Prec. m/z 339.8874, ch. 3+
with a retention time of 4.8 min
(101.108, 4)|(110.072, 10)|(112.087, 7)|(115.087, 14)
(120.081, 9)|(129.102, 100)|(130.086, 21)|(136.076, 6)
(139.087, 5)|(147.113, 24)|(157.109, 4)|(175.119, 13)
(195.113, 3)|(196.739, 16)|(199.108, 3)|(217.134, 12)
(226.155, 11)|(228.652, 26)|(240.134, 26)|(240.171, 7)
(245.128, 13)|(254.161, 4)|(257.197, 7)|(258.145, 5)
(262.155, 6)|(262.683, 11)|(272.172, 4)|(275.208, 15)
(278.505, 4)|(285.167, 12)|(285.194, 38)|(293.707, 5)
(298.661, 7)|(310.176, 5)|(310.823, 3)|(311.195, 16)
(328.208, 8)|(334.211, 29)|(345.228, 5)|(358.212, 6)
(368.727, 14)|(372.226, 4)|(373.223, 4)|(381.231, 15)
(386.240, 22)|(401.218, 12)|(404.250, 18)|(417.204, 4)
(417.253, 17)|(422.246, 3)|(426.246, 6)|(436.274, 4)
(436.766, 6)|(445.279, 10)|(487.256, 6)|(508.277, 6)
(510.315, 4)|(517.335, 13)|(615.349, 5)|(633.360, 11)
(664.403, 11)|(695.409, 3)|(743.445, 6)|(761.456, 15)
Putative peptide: KKPFIEKK 99%
Chemical formula: C49H84N12O11
Theoretical neutral mass: 1016.6383 Da
Precursor error: +2.1 ppm
Species: Homo sapiens
Precursor neutral mass: 1016.640 Da
Order not fixed by the main ion series: none
Annotation:
| m/z | ion |
|---|---|
| 101.11 | a1 |
| 120.08 | imm. F |
| 129.10 | b2^2 |
| 130.09 | y1-NH3 |
| 147.11 | y1 |
| 217.13 | int. PF-CO |
| 226.16 | int. KP |
| 240.13 | int. EK-H2O |
| 240.17 | b2-NH3 |
| 245.13 | int. PF |
| 257.20 | b2 |
| 258.15 | int. EK |
| 275.21 | y2 |
| 334.21 | precursor-NH3^3 |
| 358.21 | int. PFI |
| 372.23 | b6^2 |
| 373.22 | int. KPF |
| 381.23 | y6^2 |
| 386.24 | y3-H2O |
| 404.25 | y3 |
| 436.27 | b7^2 |
| 436.77 | y7-NH3^2 |
| 445.28 | y7^2 |
| 487.26 | int. PFIE |
| 517.34 | y4 |
| 615.35 | int. PFIEK |
| 664.40 | y5 |
| 743.45 | b6 |
| 761.46 | y6 |

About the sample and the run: In terms of species, the sample is from Homo sapiens. Recorded for this sample: strain: HEK293; material: cells; fraction: 08. Digestion of the proteins employed trypsin. Fragmentation used: HCD.